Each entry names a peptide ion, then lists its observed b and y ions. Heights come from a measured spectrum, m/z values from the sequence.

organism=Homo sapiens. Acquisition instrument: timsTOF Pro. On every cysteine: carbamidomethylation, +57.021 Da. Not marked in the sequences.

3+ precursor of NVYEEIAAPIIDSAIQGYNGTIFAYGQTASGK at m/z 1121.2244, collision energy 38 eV
362.203 <152> = y4 | 463.251 <745> = y5 | 748.351 <584> = b6 | 819.388 <220> = b7 | 1131.556 <999> = y22++ | 1272.142 <652> = y25++ | 1307.661 <423> = y26++

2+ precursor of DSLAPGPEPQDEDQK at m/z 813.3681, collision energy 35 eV
316.150 <779> = b3 | 387.187 <999> = b4 | 859.379 <412> = y7 | 1239.549 <907> = y11 | 1310.586 <192> = y12 | 1351.565 <92> = b13

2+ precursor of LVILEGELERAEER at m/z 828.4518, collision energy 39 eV
304.162 <320> = y2 | 326.244 <999> = b3 | 439.328 <659> = b4 | 504.241 <557> = y4 | 568.370 <403> = b5 | 625.392 <340> = b6 | 660.342 <563> = y5 | 754.435 <577> = b7 | 1152.662 <314> = b10 | 1352.742 <371> = b12

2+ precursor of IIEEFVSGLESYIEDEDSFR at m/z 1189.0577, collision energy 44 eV
356.218 <962> = b3 | 409.219 <740> = y3 | 485.261 <999> = b4 | 524.246 <657> = y4 | 632.329 <462> = b5 | 653.289 <721> = y5 | 731.397 <546> = b6 | 768.316 <805> = y6 | 818.429 <379> = b7 | 875.451 <324> = b8 |
897.358 <712> = y7 | 988.535 <583> = b9 | 1010.443 <472> = y8 | 1117.578 <120> = b10 | 1173.506 <684> = y9 | 1260.538 <426> = y10 | 1367.673 <83> = b12 | 1389.580 <250> = y11

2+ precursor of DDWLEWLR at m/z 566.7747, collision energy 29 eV
288.203 <609> = y2 | 417.140 <544> = b3 | 474.282 <372> = y3 | 530.225 <999> = b4 | 603.325 <420> = y4 | 716.409 <360> = y5

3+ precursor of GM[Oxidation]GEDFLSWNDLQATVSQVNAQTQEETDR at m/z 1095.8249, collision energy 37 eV
391.194 <999> = y3 | 649.279 <627> = y5 | 766.308 <554> = b7 | 878.385 <454> = y7 | 1006.444 <509> = y8 | 1260.583 <536> = y22++ | 1290.592 <654> = y11

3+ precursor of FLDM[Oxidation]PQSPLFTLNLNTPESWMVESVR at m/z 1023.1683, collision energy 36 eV
261.160 <883> = b2 | 376.187 <748> = b3 | 490.262 <445> = y4 | 523.222 <728> = b4 | 589.330 <71> = y5 | 610.292 <999> = y10++ | 660.816 <780> = y11++ | 717.838 <774> = y12++ | 720.371 <806> = y6 | 748.333 <625> = b6 |
774.380 <683> = y13++ | 835.365 <354> = b7 | 887.943 <593> = y15++ | 906.450 <380> = y7 | 938.467 <812> = y16++ | 1045.502 <638> = b9 | 1122.525 <406> = y9 | 1160.586 <644> = y20++ | 1192.571 <619> = b10 | 1219.578 <239> = y10 |
1293.618 <322> = b11 | 1320.625 <64> = y11 | 1434.668 <206> = y12

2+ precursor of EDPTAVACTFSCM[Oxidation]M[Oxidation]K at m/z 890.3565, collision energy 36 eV
514.214 <858> = b5 | 601.214 <309> = y4 | 613.283 <309> = b6 | 684.320 <342> = b7 | 688.246 <597> = y5 | 835.315 <999> = y6 | 844.351 <422> = b8 | 1096.393 <295> = y8 | 1167.430 <154> = y9

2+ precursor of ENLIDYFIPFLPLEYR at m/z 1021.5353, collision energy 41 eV
585.288 <999> = b5 | 895.420 <639> = b7 | 1008.504 <899> = b8 | 1034.567 <699> = y8 | 1147.651 <649> = y9

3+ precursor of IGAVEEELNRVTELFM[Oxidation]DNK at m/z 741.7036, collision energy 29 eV
242.150 <282> = b3 | 670.286 <818> = y5 | 777.412 <666> = b14++ | 783.371 <555> = y6 | 877.425 <575> = y14++ | 941.946 <666> = y15++ | 991.480 <999> = y16++

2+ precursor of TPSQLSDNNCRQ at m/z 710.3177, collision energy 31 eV
414.198 <999> = b4 | 614.314 <906> = b6 | 806.321 <583> = y6 | 893.353 <805> = y7 | 1006.437 <83> = y8

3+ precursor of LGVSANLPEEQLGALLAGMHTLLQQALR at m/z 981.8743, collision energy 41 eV
270.181 <869> = b3 | 357.213 <335> = b4 | 428.250 <445> = b5 | 542.293 <999> = b6 | 615.357 <294> = y5 | 655.377 <794> = b7 | 669.869 <979> = y12++ | 841.525 <445> = y7 | 942.573 <637> = y8 | 1079.632 <349> = y9 |
1096.596 <356> = y20++ | 1145.123 <452> = y21++ | 1258.686 <157> = y23++ | 1294.205 <534> = y24++ | 1338.731 <705> = y12 | 1451.815 <315> = y13

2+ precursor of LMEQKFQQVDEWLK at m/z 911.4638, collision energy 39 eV
260.197 <975> = y2 | 446.276 <778> = y3 | 502.233 <385> = b4 | 630.328 <901> = b5 | 789.414 <540> = y6 | 905.455 <999> = b7 | 917.473 <982> = y7 | 1033.514 <303> = b8 | 1376.651 <410> = b11

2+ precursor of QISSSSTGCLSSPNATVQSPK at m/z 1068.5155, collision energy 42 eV
416.214 <473> = b4 | 558.325 <516> = y5 | 691.326 <892> = b7 | 730.409 <999> = y7 | 748.347 <537> = b8 | 941.505 <548> = y9 | 1021.462 <193> = b10 | 1115.569 <580> = y11 | 1228.653 <752> = y12